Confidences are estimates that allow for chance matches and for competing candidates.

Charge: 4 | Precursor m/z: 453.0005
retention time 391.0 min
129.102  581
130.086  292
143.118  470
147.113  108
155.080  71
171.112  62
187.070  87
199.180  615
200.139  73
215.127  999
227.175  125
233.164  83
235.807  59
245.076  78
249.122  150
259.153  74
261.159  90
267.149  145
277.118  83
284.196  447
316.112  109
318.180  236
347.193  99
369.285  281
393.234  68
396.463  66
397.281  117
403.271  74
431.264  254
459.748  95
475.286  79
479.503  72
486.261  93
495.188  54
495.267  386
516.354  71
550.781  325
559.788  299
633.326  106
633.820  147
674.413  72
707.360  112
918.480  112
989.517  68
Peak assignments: {"147.11": "y1 +K", "347.19": "y3 +AE", "475.29": "y4 +K", "674.41": "y6 +AK", "918.48": "y8 +DE", "459.75": "y8++", "989.52": "y9 +A", "495.27": "y9++", "559.79": "y10++ +E", "633.33": "y11++ +F", "227.18": "b2 +LI", "284.20": "b3 +G", "397.28": "b4 +I", "129.10": "y1-H2O", "130.09": "y1-NH3", "486.26": "y9-H2O++", "550.78": "y10-H2O++", "199.18": "a2", "369.29": "a4", "143.12": "internal IG-CO", "171.11": "internal IG", "187.07": "internal AD", "200.14": "internal AK", "233.16": "internal IF-CO", "245.08": "internal DE", "249.12": "internal FE-CO", "261.16": "internal IF", "277.12": "internal FE", "316.11": "internal EAD", "318.18": "internal GIF", "431.26": "internal IGIF"}
Best hit: LIGIFFEADEAKKAEK
Estimated confidence: secure, 99%
Could also be: nothing close
Modified residues: none
Chemical formula: C84H133N19O25
Precursor error: +0.5 ppm
Explained intensity: 75%
Cleavages seen: 11 of 15
Precursor neutral mass: 1807.973 Da
Residues the ladder does not order: D9-E10, A11-K12, A14-E15

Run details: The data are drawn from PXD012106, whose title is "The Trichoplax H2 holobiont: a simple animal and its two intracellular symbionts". The sample derives from Trichoplax sp. H2. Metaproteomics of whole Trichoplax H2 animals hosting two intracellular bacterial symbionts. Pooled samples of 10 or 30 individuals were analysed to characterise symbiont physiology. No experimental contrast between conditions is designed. Experimental condition: material: whole animals. Protease used: trypsin. Setup: Q Exactive, HCD.